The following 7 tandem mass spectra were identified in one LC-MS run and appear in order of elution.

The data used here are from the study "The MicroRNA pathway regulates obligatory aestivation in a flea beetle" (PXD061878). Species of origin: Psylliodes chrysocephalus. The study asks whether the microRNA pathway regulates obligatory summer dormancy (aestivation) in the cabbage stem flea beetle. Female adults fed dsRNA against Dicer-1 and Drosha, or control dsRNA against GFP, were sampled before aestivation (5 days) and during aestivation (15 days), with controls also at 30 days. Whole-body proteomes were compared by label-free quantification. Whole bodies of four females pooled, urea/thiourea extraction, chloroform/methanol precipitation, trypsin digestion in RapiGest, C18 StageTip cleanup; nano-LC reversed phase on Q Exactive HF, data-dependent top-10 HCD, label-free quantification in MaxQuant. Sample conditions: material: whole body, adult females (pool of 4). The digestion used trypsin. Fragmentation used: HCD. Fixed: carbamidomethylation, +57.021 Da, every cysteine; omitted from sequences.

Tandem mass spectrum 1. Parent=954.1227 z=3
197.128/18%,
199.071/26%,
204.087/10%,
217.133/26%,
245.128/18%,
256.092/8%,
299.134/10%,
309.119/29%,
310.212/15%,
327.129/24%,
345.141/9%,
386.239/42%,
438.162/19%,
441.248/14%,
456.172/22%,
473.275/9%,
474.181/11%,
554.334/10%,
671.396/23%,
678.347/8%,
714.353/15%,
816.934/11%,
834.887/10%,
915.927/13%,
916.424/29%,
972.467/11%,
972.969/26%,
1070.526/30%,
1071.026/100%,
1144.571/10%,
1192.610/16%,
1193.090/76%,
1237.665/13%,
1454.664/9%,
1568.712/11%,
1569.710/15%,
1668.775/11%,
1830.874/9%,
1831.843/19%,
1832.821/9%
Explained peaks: y(4) at 386.239, y(6) at 678.347, y(13) at 1454.664, y(14) at 1569.710, y(15) at 1668.775, y(15)²⁺ at 834.887, y(16) at 1831.843, y(16)²⁺ at 916.424, y(17)²⁺ at 972.969, y(19)²⁺ at 1071.026, y(20)²⁺ at 1144.571, y(21)²⁺ at 1193.090, b(4) at 345.141, b(5) at 474.181, b(4)-H2O at 327.129, b(5)-H2O at 456.172, int(PV) at 197.128, int(PF) at 245.128, int(PFPVI) at 554.334
Proposed sequence: EAGSEPFPVIYVDSN[Deamidated]EESTKYEPAAK at M+2 (highly likely)
Protein match: Asparagine--tRNA ligase, cytoplasmic (PSYICH_LOCUS12245, A0A9P0D5D8) | Taxon: Psylliodes chrysocephalus

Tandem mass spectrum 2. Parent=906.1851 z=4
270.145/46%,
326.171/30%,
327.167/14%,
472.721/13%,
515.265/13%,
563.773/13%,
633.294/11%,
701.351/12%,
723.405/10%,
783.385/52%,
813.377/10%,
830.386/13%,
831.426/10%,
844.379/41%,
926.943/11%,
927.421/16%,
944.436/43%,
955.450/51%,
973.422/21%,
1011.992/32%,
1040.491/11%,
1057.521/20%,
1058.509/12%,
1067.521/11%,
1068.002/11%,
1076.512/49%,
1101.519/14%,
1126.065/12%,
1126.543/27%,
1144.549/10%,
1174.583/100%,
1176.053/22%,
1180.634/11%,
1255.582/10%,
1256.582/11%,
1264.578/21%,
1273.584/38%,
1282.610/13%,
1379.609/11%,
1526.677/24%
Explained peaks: y(7) at 844.379, y(8) at 973.422, y(9) at 1101.519, y(10) at 1264.578, y(11) at 1379.609, y(12) at 1526.677, y(13)²⁺ at 813.377, y(15)²⁺ at 926.943, y(16)²⁺ at 955.450, y(17)²⁺ at 1011.992, y(18)²⁺ at 1076.512, y(20)²⁺ at 1174.583, y(20)³⁺ at 783.385, y(22)²⁺ at 1282.610, b(6) at 701.351, b(7) at 830.386, b(8) at 944.436, b(8)²⁺ at 472.721, b(9) at 1057.521, b(10) at 1144.549, b(11) at 1273.584, y(18)-H2O²⁺ at 1067.521, y(18)-NH3²⁺ at 1068.002, b(9)-NH3 at 1040.491, b(10)-H2O at 1126.543, b(10)-H2O²⁺ at 563.773, b(11)-H2O at 1255.582, int(EPV) at 326.171, b(11)-H2O+i at 1256.582
Proposed sequence: SQDEKIENISEPVELGNLVFDYKEPNEQNDK at M+1 (almost certain)
Protein match: Vitellogenin (PSYICH_LOCUS4159, A0A9P0GA57) | Taxon: Psylliodes chrysocephalus

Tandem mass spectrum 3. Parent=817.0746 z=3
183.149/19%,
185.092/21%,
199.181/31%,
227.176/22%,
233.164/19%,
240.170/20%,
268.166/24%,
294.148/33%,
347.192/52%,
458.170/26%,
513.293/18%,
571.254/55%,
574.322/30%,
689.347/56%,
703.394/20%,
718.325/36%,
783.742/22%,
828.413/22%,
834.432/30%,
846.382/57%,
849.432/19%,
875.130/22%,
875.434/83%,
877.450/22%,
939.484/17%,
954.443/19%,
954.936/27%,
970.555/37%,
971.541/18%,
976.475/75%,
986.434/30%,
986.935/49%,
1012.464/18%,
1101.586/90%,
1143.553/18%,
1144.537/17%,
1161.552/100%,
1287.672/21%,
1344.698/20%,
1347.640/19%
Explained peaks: y(3) at 347.192, y(5) at 574.322, y(6) at 689.347, y(7) at 875.434, y(8) at 976.475, y(10) at 1161.552, y(11) at 1347.640, b(3) at 268.166, b(10) at 970.555, b(11) at 1101.586, b(12) at 1287.672, b(13) at 1344.698, y(10)-H2O at 1143.553, y(10)-NH3 at 1144.537, a(3) at 240.170, int(LL-CO) at 199.181, int(LL) at 227.176
Proposed sequence: GPIPAHLLGNMWGQTWDNIAEK at M+1 (highly likely)
Protein match: Angiotensin-converting enzyme (PSYICH_LOCUS11941, A0A9P0GKD8) | Taxon: Psylliodes chrysocephalus

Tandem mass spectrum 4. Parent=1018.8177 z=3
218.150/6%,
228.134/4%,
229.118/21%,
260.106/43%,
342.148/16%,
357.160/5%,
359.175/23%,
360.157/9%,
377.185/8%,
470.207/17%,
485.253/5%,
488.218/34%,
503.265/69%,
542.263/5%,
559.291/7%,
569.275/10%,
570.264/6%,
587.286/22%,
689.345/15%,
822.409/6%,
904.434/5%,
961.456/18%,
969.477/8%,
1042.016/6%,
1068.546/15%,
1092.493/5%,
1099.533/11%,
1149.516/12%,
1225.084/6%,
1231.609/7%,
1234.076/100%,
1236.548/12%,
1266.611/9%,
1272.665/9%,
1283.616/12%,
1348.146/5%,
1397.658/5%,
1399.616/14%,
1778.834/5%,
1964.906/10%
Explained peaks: y(2) at 218.150, y(5) at 503.265, y(6) at 689.345, y(8) at 904.434, y(9) at 961.456, y(10) at 1092.493, y(11) at 1149.516, y(12) at 1236.548, y(13) at 1399.616, y(19)²⁺ at 1042.016, y(20)²⁺ at 1099.533, y(23)²⁺ at 1234.076, y(24)²⁺ at 1283.616, b(2) at 229.118, b(3) at 360.157, b(4) at 488.218, b(5) at 587.286, y(23)-H2O²⁺ at 1225.084, b(3)-H2O at 342.148, b(4)-H2O at 470.207, b(5)-H2O at 569.275, b(5)-NH3 at 570.264, a(5) at 559.291, int(QV) at 228.134, int(MQ) at 260.106, int(PGMA) at 357.160, int(VMQ) at 359.175
Proposed sequence: EVMQVPGDDRPIAFVYSGMGSQWPGMAK at M+1 (almost certain)
Protein match: Fatty acid synthase (PSYICH_LOCUS15116, A0A9P0DBQ1) | Taxon: Psylliodes chrysocephalus

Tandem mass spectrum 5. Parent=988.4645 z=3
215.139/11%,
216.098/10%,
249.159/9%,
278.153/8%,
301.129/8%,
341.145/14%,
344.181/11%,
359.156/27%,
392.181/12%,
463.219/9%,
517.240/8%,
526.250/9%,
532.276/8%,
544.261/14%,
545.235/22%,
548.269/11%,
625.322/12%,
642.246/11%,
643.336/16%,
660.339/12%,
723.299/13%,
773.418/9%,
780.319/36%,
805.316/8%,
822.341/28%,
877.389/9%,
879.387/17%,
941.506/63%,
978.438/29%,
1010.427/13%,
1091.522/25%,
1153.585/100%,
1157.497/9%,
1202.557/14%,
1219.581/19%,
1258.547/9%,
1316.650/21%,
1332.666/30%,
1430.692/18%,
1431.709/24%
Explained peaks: y(2) at 278.153, y(7) at 723.299, y(8) at 780.319, y(9) at 879.387, y(10) at 1010.427, y(11) at 1157.497, y(12) at 1258.547, b(3) at 392.181, b(4) at 463.219, a(2) at 249.159
Proposed sequence: YIDAPVSGGVTGAEDGTLTFMVGGADSDMK at M+2 (highly likely)
Protein match: 3-hydroxyisobutyrate dehydrogenase (PSYICH_LOCUS6988, A0A9P0GDR8) | Taxon: Psylliodes chrysocephalus

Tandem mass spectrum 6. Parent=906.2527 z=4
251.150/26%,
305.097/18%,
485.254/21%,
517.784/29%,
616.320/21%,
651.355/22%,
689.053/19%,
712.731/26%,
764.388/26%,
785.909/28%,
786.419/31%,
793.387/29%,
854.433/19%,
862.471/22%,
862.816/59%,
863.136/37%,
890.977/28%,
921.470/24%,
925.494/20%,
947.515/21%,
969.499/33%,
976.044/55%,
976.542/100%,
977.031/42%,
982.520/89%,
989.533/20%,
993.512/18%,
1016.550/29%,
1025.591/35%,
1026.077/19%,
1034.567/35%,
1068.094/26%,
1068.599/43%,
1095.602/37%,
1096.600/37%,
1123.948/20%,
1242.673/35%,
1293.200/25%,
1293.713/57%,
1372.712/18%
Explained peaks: y(8) at 925.494, y(9) at 982.520, y(10) at 1095.602, y(11) at 1242.673, y(18)²⁺ at 976.542, y(25)²⁺ at 1293.200, y(25)³⁺ at 862.471, b(2) at 251.150, b(7) at 793.387, b(8) at 921.470, b(9) at 1034.567, b(9)²⁺ at 517.784, b(15)²⁺ at 785.909, b(17)²⁺ at 890.977, b(18)²⁺ at 947.515, b(19)²⁺ at 976.044, b(21)²⁺ at 1068.094, b(9)-H2O at 1016.550, b(21)²⁺+i at 1068.599, y(10)+i at 1096.600, y(25)²⁺+i at 1293.713
Proposed sequence: HLNELADKIPGPDGLPIIGLALEFIGSSSEIFKK at M+3 (highly likely)
Protein match: Cytochrome P450 (PSYICH_LOCUS5171, A0A9P0CLY5) | Taxon: Psylliodes chrysocephalus

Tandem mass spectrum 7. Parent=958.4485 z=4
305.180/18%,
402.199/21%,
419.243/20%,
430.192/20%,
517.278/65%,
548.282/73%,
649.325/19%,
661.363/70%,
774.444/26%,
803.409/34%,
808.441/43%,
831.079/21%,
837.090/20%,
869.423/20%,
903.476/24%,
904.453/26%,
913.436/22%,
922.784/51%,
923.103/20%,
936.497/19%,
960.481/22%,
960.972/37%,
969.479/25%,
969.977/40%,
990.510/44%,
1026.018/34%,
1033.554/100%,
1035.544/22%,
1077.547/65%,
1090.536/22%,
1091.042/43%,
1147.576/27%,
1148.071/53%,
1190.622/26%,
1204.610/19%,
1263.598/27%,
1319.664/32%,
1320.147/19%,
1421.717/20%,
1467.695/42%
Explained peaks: y(3) at 419.243, y(4) at 548.282, y(5) at 661.363, y(6) at 808.441, y(7) at 936.497, y(8) at 1033.554, y(8)²⁺ at 517.278, y(10) at 1263.598, y(12) at 1467.695, b(5) at 430.192, a(5) at 402.199
Proposed sequence: DGSGIGAIDTSKDWSYNFTTMLGFDDPQFIELMR at M+3 (highly likely)
Protein match: Citrate synthase (PSYICH_LOCUS8557, A0A9P0CYN4) | Taxon: Psylliodes chrysocephalus